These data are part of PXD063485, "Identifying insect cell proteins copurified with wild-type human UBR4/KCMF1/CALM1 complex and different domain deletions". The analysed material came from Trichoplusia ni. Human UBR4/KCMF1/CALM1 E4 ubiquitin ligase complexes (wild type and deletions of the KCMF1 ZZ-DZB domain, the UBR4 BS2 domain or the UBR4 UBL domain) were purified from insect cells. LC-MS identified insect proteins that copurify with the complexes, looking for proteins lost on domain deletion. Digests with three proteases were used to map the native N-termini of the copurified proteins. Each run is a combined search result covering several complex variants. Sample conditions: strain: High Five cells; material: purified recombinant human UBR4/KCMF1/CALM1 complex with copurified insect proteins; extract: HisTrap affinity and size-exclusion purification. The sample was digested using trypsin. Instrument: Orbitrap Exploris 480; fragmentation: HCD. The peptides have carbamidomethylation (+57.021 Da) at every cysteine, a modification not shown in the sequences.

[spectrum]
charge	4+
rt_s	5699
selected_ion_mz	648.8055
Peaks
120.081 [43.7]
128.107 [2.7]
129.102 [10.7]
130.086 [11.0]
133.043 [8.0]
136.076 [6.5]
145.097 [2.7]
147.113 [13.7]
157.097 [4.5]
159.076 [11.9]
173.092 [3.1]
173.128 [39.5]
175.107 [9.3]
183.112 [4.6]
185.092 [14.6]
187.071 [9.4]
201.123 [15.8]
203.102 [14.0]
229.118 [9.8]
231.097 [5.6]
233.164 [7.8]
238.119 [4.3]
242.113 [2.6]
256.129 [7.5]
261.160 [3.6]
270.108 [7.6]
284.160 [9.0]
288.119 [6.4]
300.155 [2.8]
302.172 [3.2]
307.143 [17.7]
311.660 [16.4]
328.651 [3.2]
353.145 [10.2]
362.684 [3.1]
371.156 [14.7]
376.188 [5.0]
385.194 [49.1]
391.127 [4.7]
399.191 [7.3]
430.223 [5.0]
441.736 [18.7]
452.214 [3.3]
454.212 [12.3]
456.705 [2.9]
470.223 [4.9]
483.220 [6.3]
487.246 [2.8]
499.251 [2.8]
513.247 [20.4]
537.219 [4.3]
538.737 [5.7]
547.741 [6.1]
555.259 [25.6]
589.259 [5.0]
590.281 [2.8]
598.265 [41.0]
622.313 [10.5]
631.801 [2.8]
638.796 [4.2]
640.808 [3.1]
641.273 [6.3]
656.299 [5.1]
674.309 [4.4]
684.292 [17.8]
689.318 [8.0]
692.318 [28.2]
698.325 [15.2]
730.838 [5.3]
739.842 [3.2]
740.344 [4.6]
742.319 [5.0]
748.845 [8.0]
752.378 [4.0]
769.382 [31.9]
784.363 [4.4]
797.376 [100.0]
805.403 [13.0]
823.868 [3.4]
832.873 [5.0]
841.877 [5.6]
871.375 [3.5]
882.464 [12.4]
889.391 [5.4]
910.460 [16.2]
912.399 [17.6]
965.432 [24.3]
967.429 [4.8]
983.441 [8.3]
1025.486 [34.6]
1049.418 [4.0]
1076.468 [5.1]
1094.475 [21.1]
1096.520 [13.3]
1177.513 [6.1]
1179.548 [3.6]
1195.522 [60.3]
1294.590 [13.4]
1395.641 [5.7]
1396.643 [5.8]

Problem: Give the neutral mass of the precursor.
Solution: The value is 2591.193 Da, the product of (m/z − 1.00728) and 4.

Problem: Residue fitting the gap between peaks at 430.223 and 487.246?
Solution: For a gap of 57.023, the match is glycine (G), with residue mass 57.021.

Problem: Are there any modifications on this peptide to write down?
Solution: Nope.

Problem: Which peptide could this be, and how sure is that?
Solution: ICRGYFIDATTVTECLHTFCK
Estimated confidence: confident

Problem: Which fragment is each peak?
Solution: 147.113 y1, 307.143 y2, 454.212 y3, 555.259 y4, 692.318 y5, 805.403 y6, 965.432 y7, 483.220 y7++, 1094.475 y8, 547.741 y8++, 1195.522 y9, 598.265 y9++, 1294.590 y10, 1395.641 y11, 698.325 y11++, 748.845 y12++, 784.363 y13++, 841.877 y14++, 430.223 b3, 487.246 b4, 797.376 b6, 399.191 b6++, 910.460 b7, 1025.486 b8, 513.247 b8++, 1096.520 b9, 129.102 y1-H2O, 130.086 y1-NH3, 674.309 y5-H2O, 1076.468 y8-H2O, 538.737 y8-H2O++, 1177.513 y9-H2O, 589.259 y9-H2O++, 638.796 y10-H2O++, 689.318 y11-H2O++, 739.842 y12-H2O++, 832.873 y14-H2O++, 590.281 b10-H2O++, 640.808 b11-H2O++, 769.382 a6, 882.464 a7, 145.097 internal AT-CO, 159.076 internal DA-CO, 173.092 internal AT, 173.128 internal TV-CO, 175.107 internal TT-CO, 183.112 internal TV-H2O, 185.092 internal TT-H2O, 187.071 internal DA, 201.123 internal TV, 203.102 internal TT, 229.118 internal ID, 231.097 internal TE, 233.164 internal FI-CO, 261.160 internal FI, 270.108 internal DAT-H2O, 284.160 internal TTV-H2O, 288.119 internal DAT, 300.155 internal IDA, 302.172 internal TTV, 376.188 internal FID, 391.127 internal TEC, 537.219 internal CRGY, 120.081 imm(F), 133.043 imm(C(cam)), 136.076 imm(Y), 740.344 y12-H2O++ 13C, 1396.643 y11 13C